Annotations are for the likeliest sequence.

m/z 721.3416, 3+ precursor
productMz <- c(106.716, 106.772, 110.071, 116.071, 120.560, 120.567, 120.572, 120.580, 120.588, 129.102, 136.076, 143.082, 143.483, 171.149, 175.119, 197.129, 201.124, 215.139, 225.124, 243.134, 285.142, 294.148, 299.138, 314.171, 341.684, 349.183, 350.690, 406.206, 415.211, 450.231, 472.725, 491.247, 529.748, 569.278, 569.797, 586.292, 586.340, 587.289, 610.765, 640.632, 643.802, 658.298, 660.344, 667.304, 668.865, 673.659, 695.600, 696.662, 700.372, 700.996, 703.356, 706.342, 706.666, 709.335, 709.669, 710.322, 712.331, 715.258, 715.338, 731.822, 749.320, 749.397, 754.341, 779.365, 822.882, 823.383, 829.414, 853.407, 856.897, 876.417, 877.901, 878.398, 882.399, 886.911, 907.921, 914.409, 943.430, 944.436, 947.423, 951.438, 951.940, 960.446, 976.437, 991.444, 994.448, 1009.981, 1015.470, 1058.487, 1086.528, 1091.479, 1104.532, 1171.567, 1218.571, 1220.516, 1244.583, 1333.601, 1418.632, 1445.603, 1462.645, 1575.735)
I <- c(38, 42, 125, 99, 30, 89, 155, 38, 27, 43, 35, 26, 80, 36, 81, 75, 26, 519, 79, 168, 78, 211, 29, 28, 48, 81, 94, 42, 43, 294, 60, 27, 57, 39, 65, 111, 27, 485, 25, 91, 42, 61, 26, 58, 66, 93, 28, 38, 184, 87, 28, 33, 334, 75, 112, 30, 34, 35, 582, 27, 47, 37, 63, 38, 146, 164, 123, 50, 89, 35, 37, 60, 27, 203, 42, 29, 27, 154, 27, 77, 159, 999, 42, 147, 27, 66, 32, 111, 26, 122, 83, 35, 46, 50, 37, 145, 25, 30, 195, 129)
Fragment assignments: 175.119 -> y1, 349.183 -> y3, 450.231 -> y4, 587.289 -> y5, 294.148 -> y5++, 700.372 -> y6, 350.690 -> y6++, 829.414 -> y7, 415.211 -> y7++, 944.436 -> y8, 472.725 -> y8++, 1058.487 -> y9, 529.748 -> y9++, 1171.567 -> y10, 586.292 -> y10++, 643.802 -> y11++, 779.365 -> y13++, 822.882 -> y14++, 886.911 -> y15++, 960.446 -> y16++, 640.632 -> y16+++, 1009.981 -> y17++, 673.659 -> y17+++, 243.134 -> b2, 876.417 -> b7, 991.444 -> b8, 1104.532 -> b9, 1218.571 -> b10, 1333.601 -> b11, 667.304 -> b11++, 1462.645 -> b12, 731.822 -> b12++, 1575.735 -> b13, 856.897 -> b14++, 994.448 -> b17++, 569.278 -> y5-H2O, 285.142 -> y5-H2O++, 341.684 -> y6-H2O++, 406.206 -> y7-H2O++, 877.901 -> y15-H2O++, 878.398 -> y15-NH3++, 951.438 -> y16-H2O++, 951.940 -> y16-NH3++, 225.124 -> b2-H2O, 1086.528 -> b9-H2O, 658.298 -> b11-H2O++, 116.071 -> a1, 215.139 -> a2, 715.338 -> prec-H2O+++, 110.071 -> Imm-H, 823.383 -> y14++ iso1
Proposed sequence: (ac)-TVFQSRDDINDEIHTSSR - 0.85; alternatively something unlisted - 0.15
Modified residues: acetylation on the N-terminus | Monoisotopic mass: 2161.0036 Da | Error: -0.3 ppm | Protein match: Condensin complex subunit capg-1 (capg-1, G5EFJ4) | Residues: 92-109

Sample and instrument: The sample under study is from Caenorhabditis elegans. Experimental condition: treatment: BS3 cross-linking; dose: 0.5 mM BS3; extract: in-gel trypsin digest of cross-linked bands. The proteins were cleaved with trypsin. Note that the instrument was Orbitrap Ascend.